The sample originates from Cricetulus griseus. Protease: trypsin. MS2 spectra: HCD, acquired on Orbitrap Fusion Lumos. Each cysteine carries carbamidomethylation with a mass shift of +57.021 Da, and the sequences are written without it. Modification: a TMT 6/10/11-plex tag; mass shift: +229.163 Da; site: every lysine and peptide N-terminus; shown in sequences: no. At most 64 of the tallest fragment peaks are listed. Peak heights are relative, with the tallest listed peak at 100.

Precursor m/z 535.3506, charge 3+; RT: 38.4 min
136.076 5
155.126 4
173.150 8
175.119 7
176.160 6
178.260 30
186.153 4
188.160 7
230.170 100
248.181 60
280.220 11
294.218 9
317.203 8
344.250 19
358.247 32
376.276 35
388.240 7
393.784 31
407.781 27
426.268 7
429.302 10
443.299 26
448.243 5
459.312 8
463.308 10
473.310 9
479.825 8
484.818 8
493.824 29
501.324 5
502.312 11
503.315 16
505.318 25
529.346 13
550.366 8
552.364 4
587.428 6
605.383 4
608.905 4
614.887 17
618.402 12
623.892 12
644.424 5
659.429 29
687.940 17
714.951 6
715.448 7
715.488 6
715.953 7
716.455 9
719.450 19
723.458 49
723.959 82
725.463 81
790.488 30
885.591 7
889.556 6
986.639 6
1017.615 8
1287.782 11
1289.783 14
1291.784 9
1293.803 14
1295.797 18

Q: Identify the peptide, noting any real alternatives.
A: KQVATIEK (99%)

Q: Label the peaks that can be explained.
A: 376.276 -> y_1 +K, 505.318 -> y_2 +E, 618.402 -> y_3 +I, 719.450 -> y_4 +T, 790.488 -> y_5 +A, 889.556 -> y_6 +V, 1017.615 -> y_7 +Q, 587.428 -> b_1 +K, 294.218 -> b_1++, 715.488 -> b_2 +Q, 358.247 -> b_2++, 407.781 -> b_3++ +V, 885.591 -> b_4 +A, 443.299 -> b_4++, 986.639 -> b_5 +T, 493.824 -> b_5++, 550.366 -> b_6++ +I, 614.887 -> b_7++ +E, 484.818 -> b_5-H2O++, 529.346 -> parent-H2O+++, 230.170 -> cleaved tag